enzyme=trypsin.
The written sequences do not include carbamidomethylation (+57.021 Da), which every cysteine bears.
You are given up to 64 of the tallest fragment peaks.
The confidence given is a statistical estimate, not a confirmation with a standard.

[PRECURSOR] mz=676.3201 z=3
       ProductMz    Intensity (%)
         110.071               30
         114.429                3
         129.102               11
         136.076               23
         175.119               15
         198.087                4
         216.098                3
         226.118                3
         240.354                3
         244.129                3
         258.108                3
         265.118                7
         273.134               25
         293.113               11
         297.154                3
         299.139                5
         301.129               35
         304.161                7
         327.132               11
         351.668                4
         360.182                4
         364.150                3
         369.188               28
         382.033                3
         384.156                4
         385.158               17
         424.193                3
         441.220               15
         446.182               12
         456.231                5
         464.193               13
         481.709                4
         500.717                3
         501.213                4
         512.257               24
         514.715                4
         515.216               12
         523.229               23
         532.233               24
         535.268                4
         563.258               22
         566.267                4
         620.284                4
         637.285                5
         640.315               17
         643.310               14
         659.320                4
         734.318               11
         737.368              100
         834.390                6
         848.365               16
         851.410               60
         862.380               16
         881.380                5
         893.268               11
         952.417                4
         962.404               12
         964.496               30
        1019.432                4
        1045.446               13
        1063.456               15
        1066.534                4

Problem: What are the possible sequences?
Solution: HYYVGGGNNTLNPQAHER (confidence 99%)

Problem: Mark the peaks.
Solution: 175.119 [y1], 304.161 [y2], 441.220 [y3], 512.257 [y4], 640.315 [y5], 737.368 [y6], 369.188 [y6++], 851.410 [y7], 964.496 [y8], 301.129 [b2], 464.193 [b3], 563.258 [b4], 620.284 [b5], 734.318 [b7], 848.365 [b8], 962.404 [b9], 481.709 [b9++], 1063.456 [b10], 532.233 [b10++], 424.193 [y3-NH3], 360.182 [y6-H2O++], 834.390 [y7-NH3], 446.182 [b3-H2O], 1045.446 [b10-H2O], 523.229 [b10-H2O++], 637.285 [b12-NH3++], 273.134 [a2], 535.268 [a4], 198.087 [NT-H2O internal], 216.098 [NT internal], 226.118 [PQ internal], 297.154 [PQA internal], 299.139 [YY-CO internal], 327.132 [YY internal], 110.071 [imm(H)], 136.076 [imm(Y)]

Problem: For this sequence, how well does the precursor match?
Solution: Using the theoretical m/z of 676.3208, one obtains an error of -1.0 ppm.

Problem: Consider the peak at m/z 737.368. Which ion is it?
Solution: Identity of m/z 737.368: y6 - the last 6 residues (PQAHER), charge 1+.

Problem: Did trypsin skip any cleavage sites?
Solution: None were missed.